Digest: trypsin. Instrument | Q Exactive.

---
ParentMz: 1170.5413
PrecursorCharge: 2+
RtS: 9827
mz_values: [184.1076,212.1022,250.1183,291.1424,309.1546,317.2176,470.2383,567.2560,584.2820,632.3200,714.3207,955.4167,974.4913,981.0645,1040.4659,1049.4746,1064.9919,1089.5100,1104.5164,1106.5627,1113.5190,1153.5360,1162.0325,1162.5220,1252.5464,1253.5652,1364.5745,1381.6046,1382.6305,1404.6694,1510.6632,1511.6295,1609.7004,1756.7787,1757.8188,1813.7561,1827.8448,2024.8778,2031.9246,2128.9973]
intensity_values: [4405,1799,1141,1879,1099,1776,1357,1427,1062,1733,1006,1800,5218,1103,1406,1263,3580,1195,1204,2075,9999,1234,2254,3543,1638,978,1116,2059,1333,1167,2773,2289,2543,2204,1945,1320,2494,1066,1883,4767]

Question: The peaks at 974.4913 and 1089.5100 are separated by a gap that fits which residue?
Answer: The residue mass of aspartate (D) is 115.0269, which matches the gap of 115.0187.

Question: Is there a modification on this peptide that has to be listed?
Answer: No modifications to list.

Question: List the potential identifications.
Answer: NPPGFAFVEYEDARDAEDAVK
Conf.: near certain

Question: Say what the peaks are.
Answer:
184.1076  a(2)
212.1022  b(2)
291.1424  b(3)-H2O
309.1546  b(3)
317.2176  y(3)
470.2383  PPGFA internal
567.2560  b(6)-NH3
584.2820  b(6)
632.3200  y(6)
714.3207  b(7)-NH3
974.4913  y(9)
1064.9919  y(19)^2
1089.5100  y(10)
1104.5164  b(10)-H2O
1113.5190  y(20)^2
1162.0325  precursor-NH3^2
1510.6632  y(13)
1827.8448  y(16)
2031.9246  y(18)

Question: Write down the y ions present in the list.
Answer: y3, y6, y9, y10, y13, y16, y18, y19 and y20.